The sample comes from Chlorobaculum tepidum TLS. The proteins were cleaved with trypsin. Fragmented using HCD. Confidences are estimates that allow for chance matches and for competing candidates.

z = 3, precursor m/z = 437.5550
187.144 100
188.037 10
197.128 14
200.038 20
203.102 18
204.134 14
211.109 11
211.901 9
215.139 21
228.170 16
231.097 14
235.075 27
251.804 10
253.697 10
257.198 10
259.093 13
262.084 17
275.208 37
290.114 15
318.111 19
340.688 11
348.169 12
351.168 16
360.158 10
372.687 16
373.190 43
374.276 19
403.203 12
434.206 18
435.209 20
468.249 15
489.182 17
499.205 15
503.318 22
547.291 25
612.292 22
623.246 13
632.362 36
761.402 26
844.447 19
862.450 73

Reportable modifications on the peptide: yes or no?
Yes. Modification(s): oxidation on M2.

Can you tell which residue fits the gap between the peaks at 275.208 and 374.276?
Subtraction gives 99.068, which matches the residue mass of valine (V) (99.068).

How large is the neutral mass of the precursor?
That works out to 1309.643 Da: (m/z − 1.00728) × 3.

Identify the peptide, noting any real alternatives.
SM(+15.99)TITEEEVKK
Estimated probability: 99%

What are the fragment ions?
- y(2), 275.208
- y(3), 374.276
- y(4), 503.318
- y(5), 632.362
- y(6), 761.402
- y(7), 862.450
- b(2), 235.075
- y(2)-H2O, 257.198
- y(7)-H2O, 844.447
- b(3)-H2O, 318.111
- int(TEEE), 489.182

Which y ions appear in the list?
y2, y3, y4, y5, y6 and y7.

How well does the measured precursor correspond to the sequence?
Theoretical m/z = 437.5551, thus error = -0.3 ppm.

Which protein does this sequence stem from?
Transcriptional regulator, ArsR family (CT0646, Q8KEP0), residues 4 to 14.